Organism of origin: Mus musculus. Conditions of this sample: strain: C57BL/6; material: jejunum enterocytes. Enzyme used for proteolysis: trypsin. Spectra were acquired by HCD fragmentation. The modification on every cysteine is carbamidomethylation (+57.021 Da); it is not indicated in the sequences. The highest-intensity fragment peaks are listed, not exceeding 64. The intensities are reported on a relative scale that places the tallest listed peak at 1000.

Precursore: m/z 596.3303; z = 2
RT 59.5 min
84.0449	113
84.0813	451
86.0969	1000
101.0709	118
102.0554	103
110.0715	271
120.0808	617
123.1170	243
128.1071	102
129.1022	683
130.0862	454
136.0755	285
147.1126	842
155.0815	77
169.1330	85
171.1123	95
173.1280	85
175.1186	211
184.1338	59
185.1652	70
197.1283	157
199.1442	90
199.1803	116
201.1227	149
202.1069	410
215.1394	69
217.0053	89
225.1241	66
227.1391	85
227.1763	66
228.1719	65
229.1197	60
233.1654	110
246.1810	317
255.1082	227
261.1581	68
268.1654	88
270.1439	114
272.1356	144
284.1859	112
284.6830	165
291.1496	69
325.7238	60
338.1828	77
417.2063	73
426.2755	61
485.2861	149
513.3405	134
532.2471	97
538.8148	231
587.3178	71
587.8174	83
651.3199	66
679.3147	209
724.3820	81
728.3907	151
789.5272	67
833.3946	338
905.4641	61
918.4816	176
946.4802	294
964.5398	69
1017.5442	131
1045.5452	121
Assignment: DRP(+15.99)FFPGLVK (more likely than not, 75%); else another sequence or form (less likely, 25%)
Measured neutral mass: 1190.646 Da
What each peak is: 147.1126 -> y1; 246.1810 -> y2; 513.3405 -> y5; 538.8148 -> y9^2; 272.1356 -> b2; 532.2471 -> b4; 679.3147 -> b5; 833.3946 -> b7; 417.2063 -> b7^2; 946.4802 -> b8; 1045.5452 -> b9; 129.1022 -> y1-18; 130.0862 -> y1-17; 228.1719 -> y2-18; 255.1082 -> b2-17; 651.3199 -> a5; 918.4816 -> a8; 1017.5442 -> a9; 587.3178 -> parent-18^2; 587.8174 -> parent-17^2; 155.0815 -> PG internal; 171.1123 -> GL internal; 268.1654 -> PGL internal; 84.0813 -> immonium K-17; 86.0969 -> immonium L/I; 120.0808 -> immonium F